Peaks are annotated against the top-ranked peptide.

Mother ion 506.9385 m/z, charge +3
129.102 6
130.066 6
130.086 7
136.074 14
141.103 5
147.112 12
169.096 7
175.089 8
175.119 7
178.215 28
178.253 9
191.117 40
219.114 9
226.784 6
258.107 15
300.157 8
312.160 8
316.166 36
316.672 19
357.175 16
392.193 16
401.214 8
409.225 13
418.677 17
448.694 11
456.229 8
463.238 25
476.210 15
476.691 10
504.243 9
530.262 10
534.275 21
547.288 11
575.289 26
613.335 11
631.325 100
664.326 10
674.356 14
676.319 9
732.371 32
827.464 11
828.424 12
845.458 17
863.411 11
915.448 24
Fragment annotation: y1+ +K (147.112) | y4+ +GGM (392.193) | y5+ +A (463.238) | y6+ +A (534.275) | y7+ +P (631.325) | y7++ (316.166) | y8+ +T (732.371) | y9+ +L (845.458) | b2+ +AF (219.114) | b5+ +GAE (476.210) | b6+ +V (575.289) | b7+ +V (674.356) | y1-H2O+ (129.102) | y1-NH3+ (130.086) | y9-NH3+ (828.424) | y13-H2O++ (613.335) | a2+ (191.117) | a6+ (547.288) | internal PA-CO (141.103) | internal PA (169.096) | internal AEV (300.157)
Interpretation: AFGAEVVLTPAAGGMK - secure, 99%
Mods: none | Precursor error: +1.6 ppm | Intensity explained: 60% | Residues the ladder does not order: A1-F2, G3-E5, G13-M15

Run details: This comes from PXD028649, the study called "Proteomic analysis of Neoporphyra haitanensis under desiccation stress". Taxonomy: Pyropia haitanensis. Recorded for this sample: material: thalli; treatment: desiccation to 5% relative water content. Protease used: trypsin. Peptides were fragmented with HCD and the spectra were recorded on Orbitrap Fusion Lumos.